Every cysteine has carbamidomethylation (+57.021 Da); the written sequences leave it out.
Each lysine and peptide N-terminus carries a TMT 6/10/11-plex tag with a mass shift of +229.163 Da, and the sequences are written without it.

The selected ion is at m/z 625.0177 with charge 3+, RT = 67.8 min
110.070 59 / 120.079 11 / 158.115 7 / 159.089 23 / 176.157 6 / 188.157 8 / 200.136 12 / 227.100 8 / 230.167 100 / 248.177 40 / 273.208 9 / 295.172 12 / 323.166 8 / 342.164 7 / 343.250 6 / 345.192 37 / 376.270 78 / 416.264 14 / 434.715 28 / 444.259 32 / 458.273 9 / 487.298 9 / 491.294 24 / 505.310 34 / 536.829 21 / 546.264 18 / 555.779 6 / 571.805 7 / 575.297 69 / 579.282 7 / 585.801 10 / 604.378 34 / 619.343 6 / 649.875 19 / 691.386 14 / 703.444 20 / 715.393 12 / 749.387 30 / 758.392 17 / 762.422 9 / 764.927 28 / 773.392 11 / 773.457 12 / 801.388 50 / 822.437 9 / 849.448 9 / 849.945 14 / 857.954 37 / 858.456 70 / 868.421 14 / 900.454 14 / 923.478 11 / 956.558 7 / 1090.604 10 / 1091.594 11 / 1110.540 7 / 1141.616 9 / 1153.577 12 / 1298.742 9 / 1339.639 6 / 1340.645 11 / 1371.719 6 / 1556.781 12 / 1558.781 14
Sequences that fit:
1. DVMPEVNRVLDK	0.99
Modifications: only the fixed ones
Chemical formula: C76[13C]8H143N19[15N]2O24S
Calculated mass: 1872.0545 Da
Error: -12.4 ppm
Bonds covered: 9 of 11
Measured neutral mass: 1872.031 Da
Stretches of unproven order: P4-E5, N7-R8
Assigned peaks:
230.167 tag ion
376.270 y1
575.297 b3
801.388 b5
345.192 b1
604.378 y3
444.259 b2
749.387 b11^2
764.927 y11^2
491.294 y2
536.829 y7^2
703.444 y4
649.875 y9^2
900.454 b6
416.264 a2
1153.577 b8-17
715.393 y10^2
773.392 a5
585.801 b8^2
487.298 y6^2
1298.742 y9
227.100 int. PE
956.558 y6-17
619.343 parent-17^3

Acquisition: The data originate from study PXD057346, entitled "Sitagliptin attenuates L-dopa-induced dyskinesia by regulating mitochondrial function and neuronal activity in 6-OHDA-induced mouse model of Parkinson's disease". The biological source of the sample is Mus musculus. Recorded for this sample: run type: fraction series; material: striatum; mixed conditions: vehicle + L-dopa and sitagliptin + L-dopa; fraction: fraction 01. Protease: trypsin. Setup: Orbitrap Exploris 240, HCD.